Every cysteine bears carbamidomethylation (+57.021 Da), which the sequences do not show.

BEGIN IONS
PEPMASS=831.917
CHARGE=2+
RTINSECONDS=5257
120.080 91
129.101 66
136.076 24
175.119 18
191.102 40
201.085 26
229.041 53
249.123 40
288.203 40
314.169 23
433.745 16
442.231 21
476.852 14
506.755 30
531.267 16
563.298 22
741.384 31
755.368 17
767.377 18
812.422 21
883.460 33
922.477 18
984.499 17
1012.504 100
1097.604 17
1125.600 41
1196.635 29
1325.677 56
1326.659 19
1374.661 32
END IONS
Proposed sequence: KNQEQLAAELAEFTA
Estimated confidence: confident
Monoisotopic mass: 1661.8261 Da
Explained intensity: 61%
Cleavages seen: 8 of 14
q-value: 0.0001
Organism: Homo sapiens
Order not fixed by the main ion series: K1-L6, T14-A15
Peak labels:
120.080: Imm-F
191.102: y2
201.085: internal AE
249.123: internal FT
314.169: internal AEL
442.231: b8^2
506.755: b9^2
563.298: b10^2
741.384: b6
812.422: b7
883.460: b8
1012.504: b9
1125.600: b10
1196.635: b11
1325.677: b12

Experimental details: The sample is from Homo sapiens. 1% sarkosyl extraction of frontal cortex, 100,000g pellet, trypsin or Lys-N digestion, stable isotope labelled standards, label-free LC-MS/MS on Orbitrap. Sample details: material: frontal cortex; clinical group: Alzheimer's disease. Peptides were produced with Lys-N as the protease. Data were collected with HCD fragmentation on Orbitrap Eclipse.